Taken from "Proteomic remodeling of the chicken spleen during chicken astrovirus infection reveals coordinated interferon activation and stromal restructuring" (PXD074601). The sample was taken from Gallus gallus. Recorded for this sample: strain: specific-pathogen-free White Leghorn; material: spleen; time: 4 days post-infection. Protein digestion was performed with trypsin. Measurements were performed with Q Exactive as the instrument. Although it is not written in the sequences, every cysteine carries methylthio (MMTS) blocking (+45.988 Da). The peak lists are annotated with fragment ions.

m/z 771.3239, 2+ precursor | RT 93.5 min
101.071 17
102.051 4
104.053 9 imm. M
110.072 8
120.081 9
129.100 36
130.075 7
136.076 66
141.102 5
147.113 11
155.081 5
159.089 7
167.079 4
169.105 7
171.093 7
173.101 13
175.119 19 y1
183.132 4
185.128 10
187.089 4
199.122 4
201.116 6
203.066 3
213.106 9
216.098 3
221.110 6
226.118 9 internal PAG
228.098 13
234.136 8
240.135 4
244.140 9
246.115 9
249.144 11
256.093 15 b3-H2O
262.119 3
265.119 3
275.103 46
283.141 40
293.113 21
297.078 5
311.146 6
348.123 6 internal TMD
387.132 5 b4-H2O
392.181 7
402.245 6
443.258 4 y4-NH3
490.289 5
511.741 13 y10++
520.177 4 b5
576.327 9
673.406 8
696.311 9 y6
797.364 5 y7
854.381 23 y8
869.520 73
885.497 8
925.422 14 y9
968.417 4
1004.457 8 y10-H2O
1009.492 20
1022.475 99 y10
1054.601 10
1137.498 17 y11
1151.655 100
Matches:
  DGTMDPAGTCSTLAR, probability 99%
Mods: only the fixed ones | Elemental formula: C59H100N18O24S3 | Protein: Sarcosine dehydrogenase, mitochondrial (SARDH, A0A8V1AFU8) | Position in protein: 474-488 | Taxon: Gallus gallus | Residues whose order the peaks leave open: D1-M4, C10-A14